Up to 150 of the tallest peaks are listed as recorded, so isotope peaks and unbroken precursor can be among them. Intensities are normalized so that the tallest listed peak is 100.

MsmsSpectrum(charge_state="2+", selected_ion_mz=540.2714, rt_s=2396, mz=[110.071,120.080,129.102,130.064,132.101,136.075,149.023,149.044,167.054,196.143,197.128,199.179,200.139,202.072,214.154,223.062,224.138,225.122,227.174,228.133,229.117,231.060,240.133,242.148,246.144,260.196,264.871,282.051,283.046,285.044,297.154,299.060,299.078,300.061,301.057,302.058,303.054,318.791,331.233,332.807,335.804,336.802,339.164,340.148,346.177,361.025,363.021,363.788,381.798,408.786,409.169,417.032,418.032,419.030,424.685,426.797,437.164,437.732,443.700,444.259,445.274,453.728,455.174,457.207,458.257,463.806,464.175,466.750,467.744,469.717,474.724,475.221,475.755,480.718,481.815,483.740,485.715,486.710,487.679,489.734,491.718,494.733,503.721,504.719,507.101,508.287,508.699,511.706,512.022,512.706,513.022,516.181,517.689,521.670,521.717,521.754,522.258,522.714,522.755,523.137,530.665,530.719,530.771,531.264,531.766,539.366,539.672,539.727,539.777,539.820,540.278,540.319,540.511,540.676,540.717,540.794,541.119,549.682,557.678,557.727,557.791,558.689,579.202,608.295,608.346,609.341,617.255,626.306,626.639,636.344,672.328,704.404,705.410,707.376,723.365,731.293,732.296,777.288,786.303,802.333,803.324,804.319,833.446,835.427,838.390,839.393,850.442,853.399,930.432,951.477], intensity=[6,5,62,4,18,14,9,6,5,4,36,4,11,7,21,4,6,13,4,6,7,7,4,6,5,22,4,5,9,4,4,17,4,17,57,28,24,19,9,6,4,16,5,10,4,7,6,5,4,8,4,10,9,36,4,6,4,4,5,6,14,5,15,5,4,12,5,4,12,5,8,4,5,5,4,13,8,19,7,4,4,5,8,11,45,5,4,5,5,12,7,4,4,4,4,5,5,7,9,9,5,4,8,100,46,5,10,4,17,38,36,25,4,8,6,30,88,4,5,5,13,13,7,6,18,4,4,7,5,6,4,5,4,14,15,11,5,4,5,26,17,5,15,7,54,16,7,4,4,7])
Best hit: QLDDYNAKL (prob. 0.99)
PTMs: none
Chemical formula: C47H74N12O17
Calculated mass: 1078.5295 Da
Explained intensity: 27%
Protein match: Laminin subunit alpha-4 (LAMA4, Q16363)
Taxon: Homo sapiens
Neutral mass: 1078.528 Da
Order not shown by the fragments: D4-Y5
Peaks accounted for: [(132.101, "y1"), (260.196, "y2"), (331.233, "y3"), (445.274, "y4"), (723.365, "y6"), (838.390, "y7"), (951.477, "y8"), (242.148, "b2"), (474.724, "b8 2+"), (224.138, "b2-H2O"), (225.122, "b2-NH3"), (339.164, "b3-H2O"), (340.148, "b3-NH3"), (455.174, "b4-NH3"), (617.255, "b5-H2O"), (731.293, "b6-H2O"), (802.333, "b7-H2O"), (803.324, "b7-NH3"), (930.432, "b8-H2O"), (214.154, "a2"), (531.264, "p-H2O 2+"), (464.175, "internal DYNA"), (136.075, "imm Y"), (475.221, "b8 2+ isotope"), (531.766, "p-H2O 2+ isotope"), (732.296, "b6-H2O isotope"), (839.393, "y7 isotope")]

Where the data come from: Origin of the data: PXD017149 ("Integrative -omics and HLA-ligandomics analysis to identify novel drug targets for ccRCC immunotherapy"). Sample: Homo sapiens. HLA ligandomics of clear cell renal cell carcinoma tumors, paired non-tumor kidney tissue and benign tissues was used to find tumor-exclusive HLA-presented peptides. These were intersected with ccRCC-enriched pathway genes from transcriptomics to propose immunotherapy targets. Experimental condition: material: tumor tissue; clinical group: clear cell renal cell carcinoma; extract: HLA class I peptides (W6/32 immunoprecipitation). No protease was used to prepare these peptides. The fragmentation method was HCD, and the measurements were made on LTQ Orbitrap.